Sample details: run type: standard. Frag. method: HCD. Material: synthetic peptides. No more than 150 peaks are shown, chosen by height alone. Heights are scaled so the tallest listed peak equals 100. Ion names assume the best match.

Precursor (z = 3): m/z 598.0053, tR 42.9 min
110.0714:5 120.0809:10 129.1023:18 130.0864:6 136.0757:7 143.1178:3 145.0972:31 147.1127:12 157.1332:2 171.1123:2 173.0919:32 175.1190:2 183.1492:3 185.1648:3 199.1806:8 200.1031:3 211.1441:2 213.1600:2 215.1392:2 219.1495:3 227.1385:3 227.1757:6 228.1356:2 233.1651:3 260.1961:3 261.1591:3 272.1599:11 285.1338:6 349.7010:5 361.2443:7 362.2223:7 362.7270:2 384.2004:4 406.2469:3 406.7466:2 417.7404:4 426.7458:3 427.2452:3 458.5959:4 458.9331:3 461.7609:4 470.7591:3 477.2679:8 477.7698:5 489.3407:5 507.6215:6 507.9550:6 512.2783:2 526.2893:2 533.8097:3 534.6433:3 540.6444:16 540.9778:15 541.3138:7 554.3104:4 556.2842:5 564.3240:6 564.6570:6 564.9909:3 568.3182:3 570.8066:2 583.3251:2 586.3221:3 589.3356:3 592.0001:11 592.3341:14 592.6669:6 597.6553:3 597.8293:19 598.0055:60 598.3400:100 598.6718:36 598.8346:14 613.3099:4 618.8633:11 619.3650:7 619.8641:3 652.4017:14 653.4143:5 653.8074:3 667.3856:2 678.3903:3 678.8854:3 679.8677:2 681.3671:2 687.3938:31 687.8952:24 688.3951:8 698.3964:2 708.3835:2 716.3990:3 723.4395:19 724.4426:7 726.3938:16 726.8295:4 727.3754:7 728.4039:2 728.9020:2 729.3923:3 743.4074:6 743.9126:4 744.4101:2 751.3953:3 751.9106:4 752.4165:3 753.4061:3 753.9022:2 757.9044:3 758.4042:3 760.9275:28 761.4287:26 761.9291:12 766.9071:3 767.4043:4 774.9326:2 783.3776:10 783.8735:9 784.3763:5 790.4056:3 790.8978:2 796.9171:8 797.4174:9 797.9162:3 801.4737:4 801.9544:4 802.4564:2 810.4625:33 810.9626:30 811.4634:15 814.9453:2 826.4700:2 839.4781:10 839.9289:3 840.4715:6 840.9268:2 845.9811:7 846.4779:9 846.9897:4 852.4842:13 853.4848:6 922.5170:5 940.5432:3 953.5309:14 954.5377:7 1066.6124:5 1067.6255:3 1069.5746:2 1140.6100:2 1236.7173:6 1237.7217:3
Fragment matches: y1 +K (147.1127), y2 +L (260.1961), y3 +T (361.2443), y4 +K (489.3407), y5 +Y (652.4017), y6 +A (723.4395), y6^2 (362.2223), y7 +E (852.4842), y7^2 (426.7458), y8 +T (953.5309), y8^2 (477.2679), y9 +L (1066.6124), y9^2 (533.8097), y11 +GL (1236.7173), y11^2 (618.8633), y12^2 +H (687.3938), y13^2 +F (760.9275), y13^3 (507.6215), y14^2 +V (810.4625), y14^3 (540.6444), y15^2 +A (845.9811), y15^3 (564.3240), b2 +TA (173.0919), b3 +V (272.1599), b5 +FH (556.2842), b6 +G (613.3099), b7 +L (726.3938), b8 +L (839.4781), b10 +TE (1069.5746), b11 +A (1140.6100), b11^2 (570.8066), b14^2 +YKT (766.9071), y1-H2O (129.1023), y1-NH3 (130.0864), y7-H2O^2 (417.7404), y12-H2O^2 (678.3903), y14-NH3^2 (801.9544), b7-H2O (708.3835), b9-H2O (922.5170), b9-H2O^2 (461.7609), b14-H2O^2 (757.9044), b14-NH3^2 (758.4042), b15-NH3^2 (814.9453), a2 (145.0972), a7 (698.3964), prec-H2O^3 (592.0001), prec-NH3^3 (592.3341), prec^3 (598.0055), int. AV-CO (143.1178), int. AV (171.1123), int. LL-CO (199.1806), int. LT (215.1392), int. LL (227.1757), int. FH (285.1338), int. VFH (384.2004), Imm-H (110.0714), Imm-F (120.0809), Imm-Y (136.0757), y6^2 M+1 (362.7270), y7^2 M+1 (427.2452), y8^2 M+1 (477.7698), y13^3 M+1 (507.9550), y14^3 M+1 (540.9778), y14^3 M+2 (541.3138), y15^3 M+1 (564.6570), y15^3 M+2 (564.9909), prec-NH3^3 M+1 (592.6669), prec^3 M+1 (598.3400), prec^3 M+2 (598.6718), y11^2 M+1 (619.3650), y11^2 M+2 (619.8641), y12^2 M+1 (687.8952), y12^2 M+2 (688.3951), y6 M+1 (724.4426), y13^2 M+1 (761.4287), y13^2 M+2 (761.9291), b14^2 M+1 (767.4043), y14-NH3^2 M+1 (802.4564), y14^2 M+1 (810.9626), y14^2 M+2 (811.4634), y15^2 M+1 (846.4779), y7 M+1 (853.4848), y8 M+1 (954.5377), y11 M+1 (1237.7217)
Top candidate: TAVFHGLLTEAYKTLK
Confidence in the match: 0.99
Modifications: none; Elemental formula: C84H134N20O23; Calculated mass: 1790.9931 Da; Intensity explained: 78%